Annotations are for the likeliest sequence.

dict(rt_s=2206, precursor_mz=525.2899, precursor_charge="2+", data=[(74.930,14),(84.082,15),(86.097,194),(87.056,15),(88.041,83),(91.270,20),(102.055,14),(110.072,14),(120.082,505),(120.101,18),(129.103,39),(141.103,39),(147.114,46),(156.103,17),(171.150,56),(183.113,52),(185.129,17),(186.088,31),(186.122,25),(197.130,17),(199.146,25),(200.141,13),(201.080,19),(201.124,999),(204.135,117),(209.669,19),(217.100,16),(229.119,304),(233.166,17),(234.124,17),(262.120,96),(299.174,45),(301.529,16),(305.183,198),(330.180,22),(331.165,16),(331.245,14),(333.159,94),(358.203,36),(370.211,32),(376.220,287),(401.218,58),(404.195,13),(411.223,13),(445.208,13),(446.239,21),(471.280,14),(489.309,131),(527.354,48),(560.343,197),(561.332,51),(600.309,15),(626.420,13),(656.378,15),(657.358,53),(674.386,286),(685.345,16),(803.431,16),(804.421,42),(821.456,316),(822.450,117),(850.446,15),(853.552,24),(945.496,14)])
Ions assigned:
- y1, 147.114
- y2, 204.135
- y3, 305.183
- y4, 376.220
- y5, 489.309
- y6, 560.343
- y7, 674.386
- y8, 821.456
- b2, 229.119
- y1-H2O, 129.103
- y7-H2O, 656.378
- y7-NH3, 657.358
- y8-NH3, 804.421
- a1, 88.041
- a2, 201.124
- int. AI, 185.129
- int. NA, 186.088
- int. FN-CO, 234.124
- int. FN, 262.120
- int. NAI, 299.174
- int. FNA, 333.159
- int. NAIA, 370.211
- int. LFNA, 446.239
- K-NH3 immonium, 84.082
- L/I immonium, 86.097
- N immonium, 87.056
- F immonium, 120.082
Candidates, best first: {"DLFNAIATGK": 0.99}
Modifications: none
Elemental formula: C47H76N12O15
Intensity explained: 82%
Measured neutral mass: 1048.565 Da
Residues the ladder does not order: D1-L2

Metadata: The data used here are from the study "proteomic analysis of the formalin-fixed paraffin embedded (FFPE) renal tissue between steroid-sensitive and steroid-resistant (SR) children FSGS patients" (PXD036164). Sample: Homo sapiens. Recorded for this sample: material: kidney biopsy, formalin-fixed paraffin-embedded; clinical group: focal segmental glomerulosclerosis (children). Protein cleavage by trypsin. Mass spectrometer Q Exactive HF, fragmentation HCD.